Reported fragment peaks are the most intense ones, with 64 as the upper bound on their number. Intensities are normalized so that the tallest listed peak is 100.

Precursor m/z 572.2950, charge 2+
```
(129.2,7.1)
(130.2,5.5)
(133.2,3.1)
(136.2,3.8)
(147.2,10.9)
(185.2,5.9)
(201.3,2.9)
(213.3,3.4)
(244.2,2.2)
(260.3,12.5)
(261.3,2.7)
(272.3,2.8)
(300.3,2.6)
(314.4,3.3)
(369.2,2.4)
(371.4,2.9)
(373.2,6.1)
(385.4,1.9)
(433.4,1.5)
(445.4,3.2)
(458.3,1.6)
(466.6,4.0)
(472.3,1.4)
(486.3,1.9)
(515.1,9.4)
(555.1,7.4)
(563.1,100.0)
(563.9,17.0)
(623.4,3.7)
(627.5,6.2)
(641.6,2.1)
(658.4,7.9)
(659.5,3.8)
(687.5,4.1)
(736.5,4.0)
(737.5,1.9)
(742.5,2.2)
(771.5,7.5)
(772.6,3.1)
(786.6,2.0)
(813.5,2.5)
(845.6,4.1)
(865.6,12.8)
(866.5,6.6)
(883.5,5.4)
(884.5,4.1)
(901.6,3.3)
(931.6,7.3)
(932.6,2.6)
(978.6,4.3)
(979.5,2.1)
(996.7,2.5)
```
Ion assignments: 147.2 y1 +K, 260.3 y2 +L, 445.4 y4 +NA, 658.4 y6 +NV, 771.5 y7 +L, 931.6 y8 +C(cam), 515.1 y9^2 +P, 213.3 b2 +DP, 373.2 b3 +C(cam), 486.3 b4 +L, 813.5 b7 +NVN, 884.5 b8 +A, 129.2 y1-18, 314.4 y3-17, 641.6 y6-17, 185.2 a2, 458.3 a4, 563.1 parent-18^2, 659.5 y6 isotope, 772.6 y7 isotope, 932.6 y8 isotope
Sequences that fit:
  DPC(cam)LNVNALK (prob. 0.99)
PTMs: carbamidomethylation on C3 | Precursor error: +0.0 ppm | Matched intensity: 61% | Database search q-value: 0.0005 | Species: Arabidopsis thaliana | Observed mass: 1142.575 Da

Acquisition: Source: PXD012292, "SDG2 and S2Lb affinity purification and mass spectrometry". Sample species: Arabidopsis thaliana. Affinity purification-mass spectrometry was used to identify proteins interacting with the Arabidopsis histone H3K4 methyltransferase SDG2 and the COMPASS-like subunit S2Lb. Immunoprecipitates from myc-SDG2 and S2Lb-GFP expressing seedlings were compared with wild-type seedling controls across biological replicates. Sample details: material: seedlings; time: 10 days old. Protease: trypsin. MS instrument: Orbitrap Fusion. Fragment tolerance: 0.5 m/z.